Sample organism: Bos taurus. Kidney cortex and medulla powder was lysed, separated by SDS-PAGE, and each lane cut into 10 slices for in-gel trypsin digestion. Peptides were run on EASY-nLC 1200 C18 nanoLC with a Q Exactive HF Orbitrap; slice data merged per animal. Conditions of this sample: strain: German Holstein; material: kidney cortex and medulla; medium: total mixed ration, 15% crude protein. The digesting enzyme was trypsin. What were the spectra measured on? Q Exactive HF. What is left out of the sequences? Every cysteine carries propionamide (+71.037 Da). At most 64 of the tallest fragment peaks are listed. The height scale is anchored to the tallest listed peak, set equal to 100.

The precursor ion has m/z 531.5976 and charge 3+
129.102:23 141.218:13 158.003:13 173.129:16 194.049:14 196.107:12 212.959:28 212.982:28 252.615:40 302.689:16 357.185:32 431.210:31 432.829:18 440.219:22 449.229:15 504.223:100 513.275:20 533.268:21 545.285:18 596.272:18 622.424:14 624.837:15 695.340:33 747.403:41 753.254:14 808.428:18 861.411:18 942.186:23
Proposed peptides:
#1 REAM[Oxidation]PPSIVM[Oxidation]SSQK (90%)
Chemical formula: C65H113N19O23S2
Theoretical neutral mass: 1591.7698 Da
Share of listed intensity explained: 42%
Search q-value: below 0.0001
Protein: NADH dehydrogenase [ubiquinone] 1 alpha subcomplex subunit 7 (NDUFA7, Q05752)
Protein positions: 61-74
Assigned peaks:
  504.22 b4+
  252.62 b4++
  695.34 y6+
  357.19 b3+
  129.10 y1-H2O+
  596.27 y5+
  545.29 y10++
  808.43 y7+